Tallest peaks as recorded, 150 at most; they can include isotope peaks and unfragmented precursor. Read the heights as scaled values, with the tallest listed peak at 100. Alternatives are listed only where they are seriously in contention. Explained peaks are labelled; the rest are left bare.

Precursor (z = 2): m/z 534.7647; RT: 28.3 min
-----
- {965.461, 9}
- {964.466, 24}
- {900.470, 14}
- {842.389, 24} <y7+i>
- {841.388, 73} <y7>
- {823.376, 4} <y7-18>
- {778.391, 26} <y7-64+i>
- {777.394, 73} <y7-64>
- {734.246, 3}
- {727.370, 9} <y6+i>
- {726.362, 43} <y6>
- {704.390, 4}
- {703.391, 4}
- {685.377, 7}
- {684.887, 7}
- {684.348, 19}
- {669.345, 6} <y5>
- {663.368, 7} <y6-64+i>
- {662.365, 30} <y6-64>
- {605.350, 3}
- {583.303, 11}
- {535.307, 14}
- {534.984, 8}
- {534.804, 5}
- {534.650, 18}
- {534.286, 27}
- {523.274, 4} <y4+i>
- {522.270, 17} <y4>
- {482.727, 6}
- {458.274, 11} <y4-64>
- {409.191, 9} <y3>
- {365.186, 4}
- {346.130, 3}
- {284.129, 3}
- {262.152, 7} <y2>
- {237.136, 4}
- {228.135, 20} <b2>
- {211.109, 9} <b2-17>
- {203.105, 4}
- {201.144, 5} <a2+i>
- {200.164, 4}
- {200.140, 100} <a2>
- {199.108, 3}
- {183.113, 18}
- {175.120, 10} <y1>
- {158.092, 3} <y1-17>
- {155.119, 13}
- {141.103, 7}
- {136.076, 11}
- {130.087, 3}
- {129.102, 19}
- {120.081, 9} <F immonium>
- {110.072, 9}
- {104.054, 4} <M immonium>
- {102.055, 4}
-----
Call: NLDGFLM(+15.99)SR, 0.99
Chemical formula: C45H73N13O15S
Error: +7.4 ppm
Cleavages seen: 7 of 8
Precursor neutral mass: 1067.515 Da

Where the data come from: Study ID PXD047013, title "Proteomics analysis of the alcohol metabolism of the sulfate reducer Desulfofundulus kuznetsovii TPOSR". The sample originates from Desulfofundulus sp. TPOSR. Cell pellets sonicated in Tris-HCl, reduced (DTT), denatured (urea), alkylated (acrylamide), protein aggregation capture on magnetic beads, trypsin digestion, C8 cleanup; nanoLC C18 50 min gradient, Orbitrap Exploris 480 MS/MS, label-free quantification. Sample conditions: strain: TPOSR (DSM 110707); genome: GCF_011393055.1; material: cells; treatment: lactate (20 mM) as electron donor; time: mid-exponential phase. Protease for the digest: trypsin. Spectra were recorded on Orbitrap Exploris 480 using HCD fragmentation.